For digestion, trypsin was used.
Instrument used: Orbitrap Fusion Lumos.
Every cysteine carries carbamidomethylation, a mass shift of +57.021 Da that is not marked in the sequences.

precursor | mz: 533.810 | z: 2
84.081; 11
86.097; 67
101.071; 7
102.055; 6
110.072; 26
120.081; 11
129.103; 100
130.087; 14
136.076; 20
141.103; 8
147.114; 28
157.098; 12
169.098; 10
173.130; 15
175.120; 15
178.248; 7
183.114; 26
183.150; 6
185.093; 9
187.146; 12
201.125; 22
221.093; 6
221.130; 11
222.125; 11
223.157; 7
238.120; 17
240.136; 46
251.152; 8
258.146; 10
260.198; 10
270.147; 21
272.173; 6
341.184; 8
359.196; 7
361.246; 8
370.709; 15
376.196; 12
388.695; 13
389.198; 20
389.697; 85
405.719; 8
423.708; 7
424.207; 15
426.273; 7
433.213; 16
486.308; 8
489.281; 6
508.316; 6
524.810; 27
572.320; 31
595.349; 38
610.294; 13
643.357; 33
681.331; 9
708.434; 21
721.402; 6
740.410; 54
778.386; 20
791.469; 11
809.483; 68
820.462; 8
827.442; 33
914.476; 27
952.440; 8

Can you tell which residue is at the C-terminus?
Lysine (K)

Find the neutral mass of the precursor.
The value is 1065.605 Da, the product of (m/z − 1.00728) and 2.

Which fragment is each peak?
y1-H2O 129.103
y7 809.483
imm L/I 86.097
b2-H2O 240.136
y5 595.349
y1 147.114
parent-H2O(2+) 524.810
y6 708.434
y1-NH3 130.087
imm K-NH3 84.081
y7-H2O 791.469
imm F 120.081
y2 260.198
b2 258.146
y3 361.246
b3-H2O 341.184
b3 359.196
y4 508.316
a1 102.055

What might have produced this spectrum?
{"EKTISFTLK": 0.99}